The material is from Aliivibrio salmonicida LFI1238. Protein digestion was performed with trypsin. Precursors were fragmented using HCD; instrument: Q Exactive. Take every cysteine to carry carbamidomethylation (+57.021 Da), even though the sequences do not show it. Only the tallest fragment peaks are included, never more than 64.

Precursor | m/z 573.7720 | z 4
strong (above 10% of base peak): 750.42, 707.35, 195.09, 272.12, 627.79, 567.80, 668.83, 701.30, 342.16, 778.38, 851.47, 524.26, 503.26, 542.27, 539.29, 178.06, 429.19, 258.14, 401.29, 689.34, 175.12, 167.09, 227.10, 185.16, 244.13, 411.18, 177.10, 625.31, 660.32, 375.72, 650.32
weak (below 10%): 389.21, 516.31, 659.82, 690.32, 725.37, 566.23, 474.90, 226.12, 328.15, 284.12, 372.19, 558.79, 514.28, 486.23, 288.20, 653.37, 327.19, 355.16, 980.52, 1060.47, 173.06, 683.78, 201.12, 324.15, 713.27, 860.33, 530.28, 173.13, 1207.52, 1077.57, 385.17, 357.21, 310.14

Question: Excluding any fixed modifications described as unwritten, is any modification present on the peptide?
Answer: Yes. On the peptide: oxidation on M12.

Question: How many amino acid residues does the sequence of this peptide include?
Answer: It has 20 residues.

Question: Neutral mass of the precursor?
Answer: 2291.059 Da = 4 × (m/z − 1.00728).

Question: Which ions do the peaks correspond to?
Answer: {"y(6)": 707.35, "b(2)": 195.09, "b(11)++": 627.79, "b(12)++": 701.30, "b(3)": 342.16, "y(7)": 778.38, "b(5)-H2O": 524.26, "y(4)": 503.26, "b(5)": 542.27, "b(4)": 429.19, "y(2)-NH3": 258.14, "b(6)": 689.34, "a(2)": 167.09, "b(4)-H2O": 411.18, "y(5)": 650.32, "y(3)": 389.21, "y(6)-NH3": 690.32, "y(3)-NH3": 372.19, "a(5)": 514.28, "y(4)-NH3": 486.23, "int(SL)": 201.12, "b(3)-H2O": 324.15, "int(SL-CO)": 173.13}

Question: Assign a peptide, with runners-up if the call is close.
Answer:
1. GHFSLFGQDHQM[+15.9949]IAGFNNQK (confidence 99%)

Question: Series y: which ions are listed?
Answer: y3, y4, y5, y6 and y7.

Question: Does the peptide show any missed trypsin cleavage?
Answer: None.